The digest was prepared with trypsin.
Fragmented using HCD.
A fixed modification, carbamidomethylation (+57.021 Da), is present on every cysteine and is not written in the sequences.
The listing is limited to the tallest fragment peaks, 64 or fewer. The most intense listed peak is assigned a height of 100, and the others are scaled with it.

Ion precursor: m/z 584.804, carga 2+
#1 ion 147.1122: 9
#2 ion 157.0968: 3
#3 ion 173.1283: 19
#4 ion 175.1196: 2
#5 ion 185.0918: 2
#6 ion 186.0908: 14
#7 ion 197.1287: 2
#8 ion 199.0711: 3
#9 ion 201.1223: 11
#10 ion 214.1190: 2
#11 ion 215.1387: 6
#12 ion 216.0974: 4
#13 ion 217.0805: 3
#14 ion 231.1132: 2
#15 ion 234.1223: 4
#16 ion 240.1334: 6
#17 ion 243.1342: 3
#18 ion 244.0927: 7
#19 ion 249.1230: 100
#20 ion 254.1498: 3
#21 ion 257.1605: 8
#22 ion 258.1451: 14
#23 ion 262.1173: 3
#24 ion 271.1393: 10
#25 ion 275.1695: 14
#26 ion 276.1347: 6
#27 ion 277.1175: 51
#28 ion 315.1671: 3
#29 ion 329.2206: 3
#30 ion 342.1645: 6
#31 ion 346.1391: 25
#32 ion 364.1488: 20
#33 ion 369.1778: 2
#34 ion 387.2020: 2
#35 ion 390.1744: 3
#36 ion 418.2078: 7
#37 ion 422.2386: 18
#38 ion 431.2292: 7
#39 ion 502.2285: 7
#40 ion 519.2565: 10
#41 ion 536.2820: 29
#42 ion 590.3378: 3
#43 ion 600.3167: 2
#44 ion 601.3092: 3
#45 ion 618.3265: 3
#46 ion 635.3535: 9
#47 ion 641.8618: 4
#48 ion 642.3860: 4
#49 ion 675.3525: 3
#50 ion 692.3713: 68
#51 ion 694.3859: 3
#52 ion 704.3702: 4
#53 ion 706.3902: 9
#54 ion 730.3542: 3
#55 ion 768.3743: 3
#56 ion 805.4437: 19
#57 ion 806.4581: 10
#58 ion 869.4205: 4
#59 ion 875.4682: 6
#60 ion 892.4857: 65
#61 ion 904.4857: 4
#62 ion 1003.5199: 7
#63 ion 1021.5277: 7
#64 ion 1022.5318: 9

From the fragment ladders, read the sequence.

Precursor m/z 584.804 at 2+ works out to 1167.593 Da neutral mass.

Take water plus a proton (19.018) as the start and read the y series from the C-terminus:
y1 147.1122: +128.0944 = K
y2 275.1695: +128.0573 = Q
y3 422.2386: +147.0691 = F
y4 536.2820: +114.0434 = N
y5 635.3535: +99.0715 = V
y6 692.3713: +57.0178 = G
y8 892.4857: +200.1144 = a gap that could be L/I + S, or T + V
y9 1021.5277: +129.0420 = E
From: last y ion; to: whole peptide (MH+); difference: 147.07 = F

The b series goes from the N-terminus, and its starting value is a proton (1.007):
b2 277.1175: +276.1102 = a gap that could be E + F
b3 364.1488: +87.0313 = S

The complement of y 692.3713 lies 113.09 from b 364.1488: L/I

The assignment is FESLGVNFQK, and calculation gives its mass as 1167.592 Da. The masses do not tell L from I, so that choice is not read from the ladders.

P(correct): 99%
Identified fragments:
mz,ion
147.1122,y1
157.0968,int. GV
173.1283,int. SL-CO
199.0711,int. ES-H2O
201.1223,int. SL
214.1190,int. VN
217.0805,int. ES
234.1223,int. NF-CO
249.1230,a2
257.1605,y2-H2O
258.1451,y2-NH3
262.1173,int. NF
271.1393,int. GVN
275.1695,y2
276.1347,int. FQ
277.1175,b2
346.1391,b3-H2O
364.1488,b3
390.1744,int. NFQ
418.2078,int. GVNF
422.2386,y3
519.2565,y4-NH3
536.2820,y4
618.3265,y5-NH3
635.3535,y5
692.3713,y6
892.4857,y8
1003.5199,y9-H2O
1021.5277,y9
1022.5318,y9 isotope